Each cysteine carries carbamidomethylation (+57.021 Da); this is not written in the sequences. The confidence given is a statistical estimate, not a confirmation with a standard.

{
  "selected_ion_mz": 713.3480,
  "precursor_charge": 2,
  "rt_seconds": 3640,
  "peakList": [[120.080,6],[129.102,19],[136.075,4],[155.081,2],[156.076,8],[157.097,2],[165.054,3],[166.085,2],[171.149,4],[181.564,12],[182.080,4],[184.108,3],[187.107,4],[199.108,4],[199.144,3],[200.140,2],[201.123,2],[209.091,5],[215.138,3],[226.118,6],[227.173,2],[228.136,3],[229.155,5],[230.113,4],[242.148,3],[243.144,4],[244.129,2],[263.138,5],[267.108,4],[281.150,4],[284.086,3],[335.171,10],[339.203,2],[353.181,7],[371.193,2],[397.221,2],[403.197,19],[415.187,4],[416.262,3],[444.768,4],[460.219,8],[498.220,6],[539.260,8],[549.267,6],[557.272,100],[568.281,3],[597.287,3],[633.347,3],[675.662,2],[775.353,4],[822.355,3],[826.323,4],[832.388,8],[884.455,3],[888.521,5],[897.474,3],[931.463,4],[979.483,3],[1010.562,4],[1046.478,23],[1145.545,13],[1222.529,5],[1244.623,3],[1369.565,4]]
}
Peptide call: KQEYPEGVDVVY
Probability: 0.99
PTMs: none; Chemical formula: C65H96N14O22; Theoretical neutral mass: 1424.6824 Da; Intensity explained: 19%; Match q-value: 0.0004; Observed mass: 1424.681 Da
Fragment ions: 1046.48 is b9; 1145.55 is b10; 832.39 is b7; 549.27 is b4; 263.14 is y2-H2O; 182.08 is y1; 775.35 is b6; 281.15 is y2; 136.08 is immonium Y; 931.46 is b8; 1244.62 is b11

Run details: Derived from Homo sapiens. Enzymatic digestion was performed using chymotrypsin. Instrument: Orbitrap Eclipse; fragmentation: HCD.